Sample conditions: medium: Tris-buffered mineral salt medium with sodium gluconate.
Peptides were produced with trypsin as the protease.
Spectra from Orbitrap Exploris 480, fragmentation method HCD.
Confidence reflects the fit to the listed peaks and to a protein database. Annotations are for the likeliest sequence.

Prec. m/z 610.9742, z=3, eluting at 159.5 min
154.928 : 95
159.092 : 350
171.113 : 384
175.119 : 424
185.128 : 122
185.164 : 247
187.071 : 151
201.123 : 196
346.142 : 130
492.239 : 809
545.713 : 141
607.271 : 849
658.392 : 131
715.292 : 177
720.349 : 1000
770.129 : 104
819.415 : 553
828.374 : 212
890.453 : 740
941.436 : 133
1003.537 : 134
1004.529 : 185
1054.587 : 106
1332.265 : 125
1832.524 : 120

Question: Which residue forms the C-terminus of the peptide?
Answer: R, that is, arginine.

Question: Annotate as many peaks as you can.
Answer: 175.12 is y1 +R, 492.24 is y3 +WM, 607.27 is y4 +D, 720.35 is y5 +I, 819.42 is y6 +V, 890.45 is y7 +A, 1003.54 is y8 +L, 171.11 is b2 +GI, 715.29 is b7, 828.37 is b8 +L, 185.13 is internal-LA, 187.07 is internal-GE, 159.09 is immonium W

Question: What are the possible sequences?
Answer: GIGEQDDLLAVIDWMR, confident, 99%

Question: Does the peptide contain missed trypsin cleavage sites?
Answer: No missed sites.

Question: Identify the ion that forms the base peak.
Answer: What appears at m/z 720.349 is y5, namely the last 5 residues (IDWMR), charge 1+.